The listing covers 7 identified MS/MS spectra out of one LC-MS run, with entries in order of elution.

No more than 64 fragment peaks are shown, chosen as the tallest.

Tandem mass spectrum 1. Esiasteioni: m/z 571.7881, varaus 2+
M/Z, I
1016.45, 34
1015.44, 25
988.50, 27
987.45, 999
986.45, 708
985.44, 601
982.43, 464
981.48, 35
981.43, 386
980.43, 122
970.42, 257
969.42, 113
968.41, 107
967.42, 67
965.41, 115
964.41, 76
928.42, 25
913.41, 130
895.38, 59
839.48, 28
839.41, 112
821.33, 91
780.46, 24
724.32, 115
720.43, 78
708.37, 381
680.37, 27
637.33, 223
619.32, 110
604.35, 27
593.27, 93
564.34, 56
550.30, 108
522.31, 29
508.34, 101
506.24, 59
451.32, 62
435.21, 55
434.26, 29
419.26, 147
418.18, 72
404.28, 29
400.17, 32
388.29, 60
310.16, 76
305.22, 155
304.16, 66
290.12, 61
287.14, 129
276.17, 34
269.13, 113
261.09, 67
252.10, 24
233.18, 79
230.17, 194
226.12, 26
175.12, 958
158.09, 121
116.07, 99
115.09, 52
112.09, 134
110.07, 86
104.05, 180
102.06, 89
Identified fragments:
* 102.06 = Imm-E
* 104.05 = Imm-M
* 112.09 = Imm-R-NH3
* 158.09 = y1-NH3
* 175.12 = y1
* 287.14 = y2-NH3
* 290.12 = int MSA
* 304.16 = y2
* 305.22 = whole tag
* 418.18 = y3-NH3
* 419.26 = b1
* 435.21 = y3
* 506.24 = y4
* 522.31 = a2
* 550.30 = b2
* 593.27 = y5
* 619.32 = b3-H2O
* 637.33 = b3
* 680.37 = a4
* 708.37 = b4
* 724.32 = y6
* 839.41 = b5
Ranked matches: {"(tmtpro)-NMSAMER": "confident, 99%"}
Bond coverage: 6 of 6
Neutral mass: 1141.562 Da

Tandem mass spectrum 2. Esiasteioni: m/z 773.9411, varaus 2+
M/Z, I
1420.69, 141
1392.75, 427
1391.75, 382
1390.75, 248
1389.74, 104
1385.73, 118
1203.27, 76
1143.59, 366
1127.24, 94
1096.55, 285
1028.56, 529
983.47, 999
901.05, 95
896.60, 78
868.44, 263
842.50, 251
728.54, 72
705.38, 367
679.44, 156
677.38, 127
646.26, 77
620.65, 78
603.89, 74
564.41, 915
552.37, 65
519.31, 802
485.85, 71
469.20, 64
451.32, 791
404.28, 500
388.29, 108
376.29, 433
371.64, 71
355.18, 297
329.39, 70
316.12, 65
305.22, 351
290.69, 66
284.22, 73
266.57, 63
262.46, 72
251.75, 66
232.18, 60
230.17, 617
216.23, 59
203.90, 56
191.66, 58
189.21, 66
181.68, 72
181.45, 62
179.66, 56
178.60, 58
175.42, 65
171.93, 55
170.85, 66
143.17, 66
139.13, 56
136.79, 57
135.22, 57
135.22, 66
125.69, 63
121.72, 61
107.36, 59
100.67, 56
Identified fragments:
* 305.22 = whole tag
* 376.29 = a1
* 404.28 = b1
* 451.32 = y1
* 519.31 = b2
* 564.41 = y2
* 677.38 = a4
* 679.44 = y3
* 705.38 = b4
* 842.50 = y4
* 868.44 = b5
* 983.47 = b6
* 1028.56 = y6
* 1096.55 = b7
* 1143.59 = y7
Ranked matches: {"(tmtpro)-VDGEYDLK(tmtpro)": "confident, 99%"}
Bond coverage: 6 of 7
Neutral mass: 1545.868 Da

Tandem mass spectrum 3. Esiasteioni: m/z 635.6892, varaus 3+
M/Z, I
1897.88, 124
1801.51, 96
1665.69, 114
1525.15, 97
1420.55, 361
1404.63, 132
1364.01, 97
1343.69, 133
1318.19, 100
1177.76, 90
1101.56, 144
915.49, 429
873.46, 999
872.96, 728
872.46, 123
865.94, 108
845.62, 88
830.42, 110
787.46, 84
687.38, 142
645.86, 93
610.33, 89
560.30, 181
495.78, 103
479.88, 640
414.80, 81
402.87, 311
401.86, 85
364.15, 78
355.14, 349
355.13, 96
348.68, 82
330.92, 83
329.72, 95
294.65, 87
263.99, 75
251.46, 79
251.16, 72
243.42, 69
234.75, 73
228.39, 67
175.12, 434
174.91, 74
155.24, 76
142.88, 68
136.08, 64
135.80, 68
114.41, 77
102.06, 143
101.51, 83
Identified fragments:
* 102.06 = Imm-E
* 175.12 = y1
* 329.72 = b3-NH3²⁺
* 495.78 = b6²⁺
* 560.30 = b7²⁺
* 687.38 = y6
* 787.46 = b4-NH3
* 915.49 = y8
* 1101.56 = y10
* 1343.69 = y12
Ranked matches: {"(tmtpro)-TRLEADEVAAQLER": "fairly confident, 90%"}
Bond coverage: 6 of 13
Neutral mass: 1904.046 Da

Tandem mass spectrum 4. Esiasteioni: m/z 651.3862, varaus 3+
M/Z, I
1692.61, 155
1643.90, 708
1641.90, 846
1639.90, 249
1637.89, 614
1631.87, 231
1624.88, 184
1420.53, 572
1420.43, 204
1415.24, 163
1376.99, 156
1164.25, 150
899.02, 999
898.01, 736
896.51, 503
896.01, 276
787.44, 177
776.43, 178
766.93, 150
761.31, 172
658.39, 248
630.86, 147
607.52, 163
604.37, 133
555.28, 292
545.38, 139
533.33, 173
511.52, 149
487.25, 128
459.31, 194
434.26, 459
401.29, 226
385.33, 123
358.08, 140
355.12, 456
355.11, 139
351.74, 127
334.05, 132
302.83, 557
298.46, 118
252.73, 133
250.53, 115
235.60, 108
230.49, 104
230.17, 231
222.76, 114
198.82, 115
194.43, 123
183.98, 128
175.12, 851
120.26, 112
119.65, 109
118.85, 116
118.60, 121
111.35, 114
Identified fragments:
* 175.12 = y1
* 401.29 = y3
* 434.26 = b1
* 533.33 = b2
* 604.37 = b3
* 658.39 = y5
* 776.43 = b8²⁺
* 787.44 = y6
Ranked matches: {"(tmtpro)-EVAEK(tmtpro)EQELLR": "confident, 99%"}
Bond coverage: 7 of 10
Neutral mass: 1951.137 Da

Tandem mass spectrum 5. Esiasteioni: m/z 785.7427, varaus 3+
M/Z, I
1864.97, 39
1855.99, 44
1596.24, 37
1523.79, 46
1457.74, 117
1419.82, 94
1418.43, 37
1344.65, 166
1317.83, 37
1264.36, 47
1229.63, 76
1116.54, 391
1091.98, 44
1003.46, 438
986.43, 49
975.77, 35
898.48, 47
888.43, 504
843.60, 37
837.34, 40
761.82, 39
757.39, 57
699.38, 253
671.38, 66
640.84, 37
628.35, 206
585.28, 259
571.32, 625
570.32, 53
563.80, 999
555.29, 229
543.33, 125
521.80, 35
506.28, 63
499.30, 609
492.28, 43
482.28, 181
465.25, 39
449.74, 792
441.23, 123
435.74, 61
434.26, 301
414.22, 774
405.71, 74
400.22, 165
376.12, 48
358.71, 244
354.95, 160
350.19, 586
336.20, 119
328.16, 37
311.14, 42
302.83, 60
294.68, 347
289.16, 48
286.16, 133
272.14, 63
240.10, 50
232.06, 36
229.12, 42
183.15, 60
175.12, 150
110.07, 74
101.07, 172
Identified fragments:
* 101.07 = Imm-Q
* 110.07 = Imm-H
* 175.12 = y1
* 229.12 = int LD
* 272.14 = y2-NH3
* 286.16 = b2²⁺
* 289.16 = y2
* 328.16 = int QQA
* 350.19 = b3²⁺
* 376.12 = int DME
* 405.71 = b4-NH3²⁺
* 414.22 = b4²⁺
* 434.26 = b1
* 441.23 = b5-NH3²⁺
* 449.74 = b5²⁺
* 482.28 = y4-NH3
* 499.30 = y4
* 506.28 = b6²⁺
* 543.33 = a2
* 555.29 = b7-NH3²⁺
* 563.80 = b7²⁺
* 571.32 = b2
* 628.35 = y5
* 671.38 = a3
* 699.38 = b3
* 757.39 = y6
* 888.43 = y7
* 898.48 = b5
* 986.43 = y8-NH3
* 1003.46 = y8
* 1116.54 = y9
* 1229.63 = y10
* 1344.65 = y11
* 1457.74 = y12
Ranked matches: {"(tmtpro)-EHQQALDILDMEEPINR": "confident, 99%"}
Bond coverage: 15 of 16
Neutral mass: 2354.206 Da

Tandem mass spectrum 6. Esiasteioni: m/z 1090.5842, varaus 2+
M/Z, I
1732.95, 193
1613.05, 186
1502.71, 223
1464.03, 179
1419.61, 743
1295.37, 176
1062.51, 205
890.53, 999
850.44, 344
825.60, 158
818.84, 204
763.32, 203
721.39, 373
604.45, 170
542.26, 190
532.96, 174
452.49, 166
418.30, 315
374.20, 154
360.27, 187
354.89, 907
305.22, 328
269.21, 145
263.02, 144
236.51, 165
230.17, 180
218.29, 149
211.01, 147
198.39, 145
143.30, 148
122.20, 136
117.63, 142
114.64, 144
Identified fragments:
* 305.22 = whole tag
* 418.30 = b1
* 721.39 = b4
* 850.44 = b5
* 890.53 = y5
* 1062.51 = b7
* 1502.71 = b11
Ranked matches: {"(tmtpro)-LMGDEPDLDPDINK(tmtpro)": "fairly confident, 90%"}
Bond coverage: 6 of 13
Neutral mass: 2179.154 Da

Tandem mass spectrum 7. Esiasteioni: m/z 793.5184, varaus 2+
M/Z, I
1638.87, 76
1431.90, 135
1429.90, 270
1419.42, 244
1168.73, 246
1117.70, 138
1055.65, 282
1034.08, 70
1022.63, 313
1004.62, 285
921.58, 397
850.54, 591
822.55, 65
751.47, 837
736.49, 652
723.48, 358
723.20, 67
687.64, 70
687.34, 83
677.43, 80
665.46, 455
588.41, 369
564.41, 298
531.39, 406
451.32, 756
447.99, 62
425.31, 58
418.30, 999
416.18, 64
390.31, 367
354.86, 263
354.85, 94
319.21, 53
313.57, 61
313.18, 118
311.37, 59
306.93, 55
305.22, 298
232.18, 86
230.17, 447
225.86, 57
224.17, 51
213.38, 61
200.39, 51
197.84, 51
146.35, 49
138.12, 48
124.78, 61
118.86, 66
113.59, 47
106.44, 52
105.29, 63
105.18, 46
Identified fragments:
* 305.22 = whole tag
* 390.31 = a1
* 418.30 = b1
* 451.32 = y1
* 531.39 = b2
* 564.41 = y2
* 588.41 = b3
* 665.46 = y3
* 723.48 = a4
* 736.49 = y4
* 751.47 = b4
* 822.55 = a5
* 850.54 = b5
* 921.58 = b6
* 1004.62 = b7-H2O
* 1022.63 = b7
* 1055.65 = y7
* 1117.70 = b8-H2O
* 1168.73 = y8
Ranked matches: {"(tmtpro)-LLGYVATLK(tmtpro)": "confident, 99%"}
Bond coverage: 8 of 8
Neutral mass: 1585.022 Da

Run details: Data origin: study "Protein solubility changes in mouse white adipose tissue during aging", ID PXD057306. Species of origin: Mus musculus. Protease for the digest: trypsin. Instrument = Q Exactive HF; fragmentation = HCD.